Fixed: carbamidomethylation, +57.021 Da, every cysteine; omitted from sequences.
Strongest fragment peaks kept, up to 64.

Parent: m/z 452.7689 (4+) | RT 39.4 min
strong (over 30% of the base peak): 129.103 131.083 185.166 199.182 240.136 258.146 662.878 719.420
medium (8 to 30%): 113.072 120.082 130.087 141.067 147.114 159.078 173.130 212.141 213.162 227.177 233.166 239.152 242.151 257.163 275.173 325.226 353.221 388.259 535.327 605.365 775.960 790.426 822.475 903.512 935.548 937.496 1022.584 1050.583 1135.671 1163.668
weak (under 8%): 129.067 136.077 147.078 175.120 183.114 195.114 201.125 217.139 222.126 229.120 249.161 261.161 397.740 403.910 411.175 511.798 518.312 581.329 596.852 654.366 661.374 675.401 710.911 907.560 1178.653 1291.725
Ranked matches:
* GTVIIDNKRYLFIQK (0.99)
Chemical formula: C84H138N22O22
Bond coverage: 9 of 14
Protein's organism: Homo sapiens
Neutral mass: 1807.046 Da
Stretches of unproven order: G1-T2, N7-L11
Peaks accounted for: y1 147.114, y2 275.173, y3 388.259, y4 535.327, y9^2 605.365, y9^3 403.910, y10^2 662.878, y11^2 719.420, y12^2 775.960, b2 159.078, b3 258.146, b12^2 710.911, y1-H2O 129.103, y1-NH3 130.087, y2-H2O 257.163, y9-NH3^2 596.852, y10-NH3^2 654.366, b2-H2O 141.067, b3-H2O 240.136, b4-H2O 353.221, b6-H2O 581.329, b14-H2O^2 822.475, a2 131.083, TV-CO internal 173.130, TV-H2O internal 183.114, VI-CO internal 185.166, II-CO internal 199.182, TV internal 201.125, VI internal 213.162, II internal 227.177, ID internal 229.120, LF-CO internal 233.166, IQ internal 242.151, LF internal 261.161, imm F 120.082, imm Y 136.077

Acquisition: The specimen is from Homo sapiens. Digestion of the proteins employed trypsin. MS2 fragmentation method: HCD.